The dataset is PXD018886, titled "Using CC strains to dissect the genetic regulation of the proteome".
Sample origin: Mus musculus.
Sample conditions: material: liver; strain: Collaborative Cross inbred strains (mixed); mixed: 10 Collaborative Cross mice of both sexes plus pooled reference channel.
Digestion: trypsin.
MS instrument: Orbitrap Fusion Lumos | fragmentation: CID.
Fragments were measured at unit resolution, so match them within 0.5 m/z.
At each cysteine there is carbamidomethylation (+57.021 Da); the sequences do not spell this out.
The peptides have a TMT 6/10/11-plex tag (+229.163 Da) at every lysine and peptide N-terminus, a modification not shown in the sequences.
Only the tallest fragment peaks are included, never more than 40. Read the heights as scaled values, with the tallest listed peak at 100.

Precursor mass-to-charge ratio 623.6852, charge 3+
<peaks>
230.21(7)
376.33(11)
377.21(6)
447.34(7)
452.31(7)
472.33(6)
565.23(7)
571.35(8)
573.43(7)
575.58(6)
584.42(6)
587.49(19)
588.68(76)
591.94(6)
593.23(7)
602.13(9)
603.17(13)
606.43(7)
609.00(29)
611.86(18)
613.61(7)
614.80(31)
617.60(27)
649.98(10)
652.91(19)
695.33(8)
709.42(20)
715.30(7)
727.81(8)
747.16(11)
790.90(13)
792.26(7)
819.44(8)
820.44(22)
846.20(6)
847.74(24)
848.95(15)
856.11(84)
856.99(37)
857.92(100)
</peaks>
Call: GGAGVGSMTKIYGGR
Certainty: confident
Modifications: only the fixed ones | Error: -0.3 ppm | Explained intensity: 17% | Bond coverage: 9 of 14 | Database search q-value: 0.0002 | Protein match: Small ribosomal subunit protein eS19 (Rps19, Q9CZX8) | Position in protein: 68-82 | Stretches of unproven order: G2-A3, G6-S7, M8-K10, G14-R15
Labelled peaks: y4 452.31, b4 472.33, y5 565.23, b5 571.35, y10++ 649.98, b10++ 652.91, b11++ 709.42, b7 715.30, y12++ 727.81, b12++ 790.90, y14++ 792.26, b13++ 819.44